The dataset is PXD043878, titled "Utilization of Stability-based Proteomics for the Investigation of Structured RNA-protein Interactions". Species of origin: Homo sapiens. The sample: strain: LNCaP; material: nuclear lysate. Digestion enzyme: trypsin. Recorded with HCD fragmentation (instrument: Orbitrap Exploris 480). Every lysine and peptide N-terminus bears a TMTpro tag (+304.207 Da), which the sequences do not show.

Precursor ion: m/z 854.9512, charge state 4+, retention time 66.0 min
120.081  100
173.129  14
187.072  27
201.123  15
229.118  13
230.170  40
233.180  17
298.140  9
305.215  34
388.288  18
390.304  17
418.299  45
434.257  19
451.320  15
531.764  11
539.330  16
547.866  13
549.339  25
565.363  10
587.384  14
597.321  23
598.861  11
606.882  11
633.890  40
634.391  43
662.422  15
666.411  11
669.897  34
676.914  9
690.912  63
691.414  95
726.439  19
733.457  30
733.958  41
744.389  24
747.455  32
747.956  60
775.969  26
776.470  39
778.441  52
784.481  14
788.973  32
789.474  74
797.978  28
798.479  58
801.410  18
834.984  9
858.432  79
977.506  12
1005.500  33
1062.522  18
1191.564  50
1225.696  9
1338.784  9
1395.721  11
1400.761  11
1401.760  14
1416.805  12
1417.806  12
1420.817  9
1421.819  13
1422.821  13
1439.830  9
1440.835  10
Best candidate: EYFGGFGEVESIELPMDNKTNK
Reliability: secure, 99%
Modified residues: only the fixed ones | Elemental formula: C135[13C]21H241N29[15N]6O47S | Theoretical neutral mass: 3415.7791 Da | Matched intensity: 30% | Cleavages seen: 14 of 21 | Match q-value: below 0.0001 | From protein: Heterogeneous nuclear ribonucleoprotein D0 (HNRNPD, Q14103) | Protein positions: 200-221 | Taxon: Homo sapiens | Neutral mass: 3415.776 Da | Residues the ladder does not order: V9-E13, P15-D17, N18-K19
Peak identities: imm F at 120.081 | intact tag at 305.215 | b1 at 434.257 | y1 at 451.320 | y2 at 565.363 | b2 at 597.321 | y5++ at 606.882 | y3 at 666.411 | b3 at 744.389 | y8++ at 778.441 | b4 at 801.410 | y9++ at 834.984 | b5 at 858.432 | a6 at 977.506 | b6 at 1005.500 | b7 at 1062.522 | b8 at 1191.564